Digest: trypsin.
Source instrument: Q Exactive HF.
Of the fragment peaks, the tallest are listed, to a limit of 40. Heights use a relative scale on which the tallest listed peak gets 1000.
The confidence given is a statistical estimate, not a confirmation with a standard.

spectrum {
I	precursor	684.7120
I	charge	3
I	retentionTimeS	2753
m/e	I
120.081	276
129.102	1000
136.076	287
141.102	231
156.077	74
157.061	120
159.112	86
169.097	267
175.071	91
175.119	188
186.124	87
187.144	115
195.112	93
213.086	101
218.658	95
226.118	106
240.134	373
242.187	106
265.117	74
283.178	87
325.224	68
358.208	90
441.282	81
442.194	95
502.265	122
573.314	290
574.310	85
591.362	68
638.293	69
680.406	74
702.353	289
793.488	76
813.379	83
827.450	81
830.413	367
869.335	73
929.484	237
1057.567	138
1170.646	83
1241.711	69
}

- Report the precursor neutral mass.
  Applying (m/z − 1.00728) × 3 yields 2051.114 Da.

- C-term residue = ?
  R (arginine).

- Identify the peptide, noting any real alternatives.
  {"SDPAALKQAIKVQEAAQQR": "high, 99%"}

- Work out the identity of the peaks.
  175.07 -> a2, 175.12 -> y1, 240.13 -> internal-PAA, 441.28 -> internal-ALKQ, 442.19 -> b5, 502.27 -> y4, 573.31 -> y5, 702.35 -> y6, 813.38 -> y7-NH3, 830.41 -> y7, 929.48 -> y8, 1057.57 -> y9, 1170.65 -> y10, 1241.71 -> y11